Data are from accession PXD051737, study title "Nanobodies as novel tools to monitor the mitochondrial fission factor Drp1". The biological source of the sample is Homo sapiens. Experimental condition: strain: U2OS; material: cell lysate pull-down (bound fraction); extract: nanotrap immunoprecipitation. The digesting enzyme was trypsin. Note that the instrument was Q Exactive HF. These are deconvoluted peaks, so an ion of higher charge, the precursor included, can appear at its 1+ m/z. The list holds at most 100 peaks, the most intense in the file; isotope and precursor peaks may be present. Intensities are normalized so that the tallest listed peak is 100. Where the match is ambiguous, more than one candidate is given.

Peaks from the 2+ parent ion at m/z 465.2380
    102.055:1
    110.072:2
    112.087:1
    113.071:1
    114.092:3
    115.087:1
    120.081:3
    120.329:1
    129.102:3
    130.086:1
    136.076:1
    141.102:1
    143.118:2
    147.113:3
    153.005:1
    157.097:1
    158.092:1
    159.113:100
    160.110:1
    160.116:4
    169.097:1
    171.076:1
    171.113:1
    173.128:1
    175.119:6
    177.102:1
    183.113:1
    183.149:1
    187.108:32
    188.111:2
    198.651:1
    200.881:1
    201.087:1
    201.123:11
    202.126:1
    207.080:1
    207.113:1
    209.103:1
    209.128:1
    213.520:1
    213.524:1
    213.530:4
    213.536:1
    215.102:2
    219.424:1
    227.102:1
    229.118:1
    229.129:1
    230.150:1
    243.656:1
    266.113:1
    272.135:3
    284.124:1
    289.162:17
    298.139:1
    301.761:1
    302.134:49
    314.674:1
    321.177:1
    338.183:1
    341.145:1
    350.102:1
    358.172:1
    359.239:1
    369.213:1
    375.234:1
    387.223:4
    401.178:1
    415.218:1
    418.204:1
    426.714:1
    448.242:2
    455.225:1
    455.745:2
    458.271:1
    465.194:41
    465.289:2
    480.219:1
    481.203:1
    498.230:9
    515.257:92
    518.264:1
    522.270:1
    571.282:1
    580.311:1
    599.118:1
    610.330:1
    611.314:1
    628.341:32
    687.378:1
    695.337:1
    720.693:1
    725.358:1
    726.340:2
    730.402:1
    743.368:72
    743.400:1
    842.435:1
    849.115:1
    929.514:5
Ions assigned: imm E 102.06; imm R-17 112.09; y1-17 158.09; a2 159.11; a2 M+1 160.12; b2-18 169.10; y1 175.12; b2 187.11; b2 M+1 188.11; DI-28 internal 201.12; DI-28 internal M+1 202.13; VD internal 215.10; PE internal 227.10; DI internal 229.12; y2-17 272.14; b3-18 284.12; y2 289.16; b3 302.13; y5^2 314.67; PEN internal 341.15; a4 387.22; y3-17 401.18; b4 415.22; y3 418.20; y4-17 498.23; y4 515.26; y5-18 610.33; y5-17 611.31; y5 628.34; y6-18 725.36; y6-17 726.34; y6 743.37; y7 842.44
Putative peptide: SVDIPENR
Reliability: very strong
Modified residues: none | Molecular formula: C38H64N12O15 | Calculated monoisotopic mass: 928.4614 Da | Share of listed intensity explained: 82% | Backbone bonds with an ion: 7 of 7 | From protein: Isoamyl acetate-hydrolyzing esterase 1 homolog (IAH1, Q2TAA2) | Residues: 120-127 | Residues the ladder does not order: none